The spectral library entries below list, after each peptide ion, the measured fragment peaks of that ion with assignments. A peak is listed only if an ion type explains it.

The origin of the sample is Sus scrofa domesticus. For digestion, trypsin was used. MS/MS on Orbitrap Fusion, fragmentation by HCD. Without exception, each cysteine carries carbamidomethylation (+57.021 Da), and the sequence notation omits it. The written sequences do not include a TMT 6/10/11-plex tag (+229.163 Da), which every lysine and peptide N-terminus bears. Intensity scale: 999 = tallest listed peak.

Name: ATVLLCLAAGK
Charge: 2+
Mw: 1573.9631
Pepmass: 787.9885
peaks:
1. 133.043;30 "Imm-C(cam)"
2. 230.170;999 "intact tag"
3. 273.212;52 "a1"
4. 301.207;117 "b1"
5. 376.276;554 "y1"
6. 402.255;182 "b2"
7. 433.297;218 "y2"
8. 473.329;95 "a3"
9. 483.313;38 "b3-H2O"
10. 487.308;54 "y3-NH3"
11. 501.324;183 "b3"
12. 504.334;119 "y3"
13. 529.317;45 "y8-NH3 2+"
14. 575.373;107 "y4"
15. 614.408;187 "b4"
16. 688.455;55 "y5"
17. 727.493;139 "b5"
18. 778.983;36 "precursor-H2O 2+"
19. 848.485;145 "y6"
20. 887.520;82 "b6"
21. 961.570;120 "y7"
22. 1000.607;58 "b7"
23. 1071.639;39 "b8"
24. 1074.658;81 "y8"
Est. probability: 0.99

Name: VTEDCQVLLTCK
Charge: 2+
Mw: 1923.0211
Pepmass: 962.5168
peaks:
1. 101.071;15 "Imm-Q"
2. 133.043;21 "Imm-C(cam)"
3. 230.170;999 "intact tag"
4. 231.098;17 "internal TE"
5. 289.096;27 "internal CQ"
6. 301.244;265 "a1"
7. 329.238;338 "b1"
8. 346.125;14 "internal TED"
9. 376.276;251 "y1"
10. 388.165;19 "internal CQV"
11. 402.292;14 "a2"
12. 412.278;17 "b2-H2O"
13. 430.286;99 "b2"
14. 531.333;46 "a3"
15. 536.306;205 "y2"
16. 559.329;112 "b3"
17. 637.353;339 "y3"
18. 674.355;363 "b4"
19. 750.437;246 "y4"
20. 806.393;55 "a5"
21. 834.386;87 "b5"
22. 863.521;162 "y5"
23. 953.509;29 "precursor-H2O 2+"
24. 954.012;119 "precursor-NH3 2+"
25. 1033.516;54 "a7"
26. 1061.512;197 "b7"
27. 1090.651;20 "y7"
28. 1146.602;15 "a8"
29. 1147.609;19 "a8 iso1"
30. 1174.595;108 "b8"
31. 1175.597;123 "b8 iso1"
32. 1250.675;36 "y8"
33. 1287.676;31 "b9"
34. 1365.703;25 "y9"
Est. probability: 0.99

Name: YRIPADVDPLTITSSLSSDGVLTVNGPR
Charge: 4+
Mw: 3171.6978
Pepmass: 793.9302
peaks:
1. 136.075;223 "Imm-Y"
2. 175.119;177 "y1"
3. 230.170;425 "intact tag"
4. 473.271;220 "b6 2+"
5. 542.306;94 "y5"
6. 580.319;999 "b8 2+"
7. 628.845;347 "b9 2+"
8. 643.352;268 "y6"
9. 685.387;377 "b10 2+"
10. 726.906;765 "b11-H2O 2+"
11. 735.911;487 "b11 2+"
12. 756.436;393 "y7"
13. 855.503;73 "y8"
14. 912.517;302 "y9"
15. 921.003;101 "b15-H2O 2+"
16. 1027.554;182 "y10"
17. 1114.583;119 "y11"
18. 1159.628;230 "b8"
19. 1201.619;180 "y12"
Est. probability: 0.99

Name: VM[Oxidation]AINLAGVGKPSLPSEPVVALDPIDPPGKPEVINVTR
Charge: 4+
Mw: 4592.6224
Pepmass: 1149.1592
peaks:
1. 169.133;16 "internal PV-CO"
2. 175.119;31 "y1"
3. 197.128;22 "internal PV"
4. 230.170;112 "intact tag"
5. 296.197;14 "internal PVV"
6. 301.243;57 "a1"
7. 314.134;20 "internal PSE"
8. 326.171;44 "internal EPV"
9. 329.239;33 "b1"
10. 367.234;16 "internal PVVA"
11. 412.275;11 "b2-CH4SO"
12. 476.273;13 "b2"
13. 482.260;12 "internal PSLPS"
14. 483.313;15 "b3-CH4SO"
15. 489.278;10 "y4"
16. 510.255;12 "internal PSEPV"
17. 547.309;15 "b3"
18. 595.343;20 "internal PVVALD"
19. 596.396;16 "b4-CH4SO"
20. 609.323;11 "internal PSEPVV"
21. 609.392;31 "internal PPGK"
22. 611.305;10 "internal PSLPSE"
23. 660.396;15 "b4"
24. 671.406;34 "y10 2+"
25. 701.431;15 "y6"
26. 710.440;21 "b5-CH4SO"
27. 719.931;102 "y11 2+"
28. 746.445;10 "a5"
29. 759.452;15 "y12-H2O 2+"
30. 759.948;38 "y12-NH3 2+"
31. 764.967;91 "b11 2+"
32. 768.458;999 "y12 2+"
33. 774.439;18 "b5"
34. 823.524;17 "b6-CH4SO"
35. 857.008;39 "b13 2+"
36. 887.519;21 "b6"
37. 894.559;20 "b7-CH4SO"
38. 913.550;63 "b14 2+"
39. 927.524;62 "y8"
40. 931.039;67 "y15 2+"
41. 951.580;12 "b8-CH4SO"
42. 958.557;14 "b7"
43. 1015.581;11 "b8"
44. 1050.643;11 "b9-CH4SO"
45. 1070.113;41 "b17 2+"
46. 1114.647;10 "b9"
47. 1168.175;16 "b19 2+"
48. 1217.707;11 "b20 2+"
49. 1253.222;11 "b21 2+"
50. 1367.280;13 "b23 2+"
51. 1529.876;11 "b26 2+"
52. 1535.898;25 "y12"
53. 1536.908;26 "y12 iso1"
Est. probability: 0.99

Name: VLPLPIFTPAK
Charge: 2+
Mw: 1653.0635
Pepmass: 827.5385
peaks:
1. 120.081;126 "Imm-F"
2. 183.149;210 "internal LP-CO"
3. 211.144;181 "internal LP"
4. 230.170;750 "intact tag"
5. 249.123;22 "internal FT"
6. 301.244;440 "a1"
7. 308.197;39 "internal PLP"
8. 324.228;21 "internal LPL"
9. 329.239;999 "b1"
10. 358.212;73 "internal PIF"
11. 376.276;352 "y1"
12. 414.328;117 "a2"
13. 421.281;46 "internal LPLP"
14. 442.323;931 "b2"
15. 447.313;46 "y2"
16. 459.260;58 "internal PIFT"
17. 539.376;137 "b3"
18. 544.366;866 "y3"
19. 556.313;16 "internal PIFTP"
20. 568.350;32 "internal PLPIF"
21. 624.464;167 "a4"
22. 645.413;275 "y4"
23. 652.460;331 "b4"
24. 669.395;29 "internal PLPIFT"
25. 774.468;20 "y5-H2O"
26. 792.482;232 "y5"
27. 834.598;26 "a6"
28. 862.596;69 "b6"
29. 905.566;41 "y6"
30. 981.671;19 "a7"
31. 984.609;29 "y7-H2O"
32. 1002.618;467 "y7"
33. 1009.663;40 "b7"
34. 1110.713;48 "b8"
35. 1115.701;36 "y8"
36. 1212.754;197 "y9"
37. 1325.837;41 "y10"
Est. probability: 0.99